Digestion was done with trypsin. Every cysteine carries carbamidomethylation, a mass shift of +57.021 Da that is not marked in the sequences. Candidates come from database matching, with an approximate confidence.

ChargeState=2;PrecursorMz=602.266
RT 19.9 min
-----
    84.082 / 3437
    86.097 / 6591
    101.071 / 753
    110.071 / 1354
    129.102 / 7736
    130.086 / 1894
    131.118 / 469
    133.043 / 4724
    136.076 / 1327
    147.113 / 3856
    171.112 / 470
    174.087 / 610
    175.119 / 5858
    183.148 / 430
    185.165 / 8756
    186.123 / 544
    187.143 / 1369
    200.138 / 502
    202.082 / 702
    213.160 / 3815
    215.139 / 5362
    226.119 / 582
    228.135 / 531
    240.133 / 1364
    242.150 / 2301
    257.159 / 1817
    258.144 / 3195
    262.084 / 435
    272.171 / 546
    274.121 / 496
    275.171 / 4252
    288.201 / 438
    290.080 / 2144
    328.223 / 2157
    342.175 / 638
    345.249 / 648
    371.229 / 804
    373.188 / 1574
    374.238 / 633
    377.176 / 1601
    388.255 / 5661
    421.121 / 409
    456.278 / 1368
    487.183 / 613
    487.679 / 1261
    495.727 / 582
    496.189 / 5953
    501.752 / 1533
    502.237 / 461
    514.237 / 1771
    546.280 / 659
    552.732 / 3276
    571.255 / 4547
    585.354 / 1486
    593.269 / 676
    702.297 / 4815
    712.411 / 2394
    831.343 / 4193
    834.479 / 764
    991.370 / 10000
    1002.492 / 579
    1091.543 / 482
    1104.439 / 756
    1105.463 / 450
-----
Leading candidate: VLCEMGHSDR - confident
Mods: only the fixed ones
Elemental formula: C47H78N16O17S2
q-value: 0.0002
Neutral mass: 1202.517 Da
Assigned peaks:
  86.097 imm. L/I
  110.071 imm. H
  133.043 imm. C(cam)
  175.119 y1
  185.165 a2
  213.160 b2
  262.084 internal CE-CO
  274.121 internal LC
  290.080 internal CE
  373.188 b3
  377.176 y3
  421.121 internal CEM
  487.183 y8-H2O++
  487.679 y8-NH3++
  496.189 y8++
  502.237 b4
  514.237 y4
  552.732 y9++
  571.255 y5
  702.297 y6
  831.343 y7
  991.370 y8